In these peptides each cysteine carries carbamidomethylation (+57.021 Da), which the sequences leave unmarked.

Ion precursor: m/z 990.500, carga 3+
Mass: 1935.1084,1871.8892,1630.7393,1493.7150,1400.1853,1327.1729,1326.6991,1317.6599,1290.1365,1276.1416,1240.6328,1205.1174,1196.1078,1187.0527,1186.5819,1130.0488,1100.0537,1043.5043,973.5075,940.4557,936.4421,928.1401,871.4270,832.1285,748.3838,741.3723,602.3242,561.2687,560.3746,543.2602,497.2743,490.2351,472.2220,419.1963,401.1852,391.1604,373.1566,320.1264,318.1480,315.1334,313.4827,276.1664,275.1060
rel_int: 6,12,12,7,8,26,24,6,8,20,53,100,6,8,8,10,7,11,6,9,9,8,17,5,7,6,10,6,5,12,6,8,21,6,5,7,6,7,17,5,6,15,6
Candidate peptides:
1. AVM[+15.9949]TAAPLLTIGLAHCDLSFPGDEGLAGR [good]
Modified residues: oxidation on M3
Matched intensity: 70%
Bond coverage: 11 of 28
Neutral mass: 2968.478 Da
Order taken from the database: A1-V2, P7-L8, T10-I11, G12-A14, H15-F20, P21-D23, E24-R29
What each peak is: 602.3242 y6, 871.4270 y9, 1630.7393 y15, 1871.8892 y18, 936.4421 y18++, 1043.5043 y20++, 1100.0537 y21++, 1205.1174 y23++, 1240.6328 y24++, 1276.1416 y25++, 1326.6991 y26++, 1400.1853 y27++, 318.1480 b3, 419.1963 b4, 490.2351 b5, 561.2687 b6, 1196.1078 y23-H2O++, 1317.6599 y26-H2O++, 401.1852 b4-H2O, 472.2220 b5-H2O, 497.2743 b6-CH4SO, 543.2602 b6-H2O, 320.1264 internal M[+15.9949]TA

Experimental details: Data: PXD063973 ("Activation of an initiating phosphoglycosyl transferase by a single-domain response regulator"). Species sampled: Myxococcus xanthus DK 1622. Cells grown exponentially in 1% CTT broth; whole-cell SLS lysis, trypsin digest and DIA, or biotin labelling, streptavidin pull-down and on-bead digest with DDA; nanoLC C18, Orbitrap Exploris 480, HCD. Sample details: strain: DK1622 background; material: cells. Digestion enzyme: trypsin. Instrument: Orbitrap Exploris 480 (fragmentation by HCD).